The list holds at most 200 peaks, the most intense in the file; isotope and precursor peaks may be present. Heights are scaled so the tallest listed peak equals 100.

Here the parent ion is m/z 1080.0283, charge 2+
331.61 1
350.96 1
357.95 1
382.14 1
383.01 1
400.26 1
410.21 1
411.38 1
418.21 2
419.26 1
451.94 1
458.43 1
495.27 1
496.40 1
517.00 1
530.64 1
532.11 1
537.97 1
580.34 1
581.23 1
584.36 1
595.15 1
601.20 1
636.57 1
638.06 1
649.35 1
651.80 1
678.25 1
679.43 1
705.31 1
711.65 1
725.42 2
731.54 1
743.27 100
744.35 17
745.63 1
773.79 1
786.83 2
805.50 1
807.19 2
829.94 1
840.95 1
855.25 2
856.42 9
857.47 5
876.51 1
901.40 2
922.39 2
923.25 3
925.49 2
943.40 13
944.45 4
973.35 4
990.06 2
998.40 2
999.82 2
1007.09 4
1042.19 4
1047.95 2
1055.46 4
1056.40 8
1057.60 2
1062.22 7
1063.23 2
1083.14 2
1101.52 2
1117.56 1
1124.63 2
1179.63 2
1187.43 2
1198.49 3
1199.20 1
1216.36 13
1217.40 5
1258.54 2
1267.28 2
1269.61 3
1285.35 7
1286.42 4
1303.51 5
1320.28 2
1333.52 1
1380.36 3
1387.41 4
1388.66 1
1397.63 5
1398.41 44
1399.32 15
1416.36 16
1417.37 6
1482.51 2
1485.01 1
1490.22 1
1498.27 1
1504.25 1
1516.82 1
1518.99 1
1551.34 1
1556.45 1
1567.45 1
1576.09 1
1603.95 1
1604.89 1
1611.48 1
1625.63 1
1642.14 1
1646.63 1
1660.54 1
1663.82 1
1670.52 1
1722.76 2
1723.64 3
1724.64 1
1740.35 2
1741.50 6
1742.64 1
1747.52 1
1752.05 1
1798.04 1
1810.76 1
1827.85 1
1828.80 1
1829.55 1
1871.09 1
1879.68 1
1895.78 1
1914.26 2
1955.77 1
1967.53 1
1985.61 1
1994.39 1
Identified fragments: 743.27 -> y7, 744.35 -> y7 M+1, 856.42 -> y8, 857.47 -> y8 M+1, 923.25 -> y16^2, 943.40 -> y9, 944.45 -> y9 M+1, 1056.40 -> y10, 1057.60 -> y10 M+1, 1198.49 -> b10-H2O, 1216.36 -> b10, 1217.40 -> b10 M+1, 1258.54 -> y11, 1285.35 -> b11-H2O, 1286.42 -> b11-H2O M+1, 1303.51 -> b11, 1387.41 -> y12, 1398.41 -> b12-H2O, 1399.32 -> b12-H2O M+1, 1416.36 -> b12, 1417.37 -> b12 M+1, 1723.64 -> b15-H2O, 1724.64 -> b15-H2O M+1, 1741.50 -> b15, 1742.64 -> b15 M+1
Rank 1: LAEVTEEEW(ox)LSIPEVGDAR, fairly high, 90%
Molecular formula: C94H147N23O35
Calculated mass: 2158.0430 Da
Explained intensity: 69%
Cleavages seen: 8 of 18
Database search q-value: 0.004
Protein: Pre-mRNA-processing factor 6 (PRPF6, O94906)
Neutral mass: 2158.042 Da

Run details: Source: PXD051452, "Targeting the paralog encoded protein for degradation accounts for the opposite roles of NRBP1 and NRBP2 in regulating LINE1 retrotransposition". This sample is of Homo sapiens origin. Sample conditions: strain: MCF-7; material: cells; extract: immunoprecipitate, in-gel trypsin digest. The proteins had been digested by trypsin. MS2 resolution: low (0.5 m/z tolerance).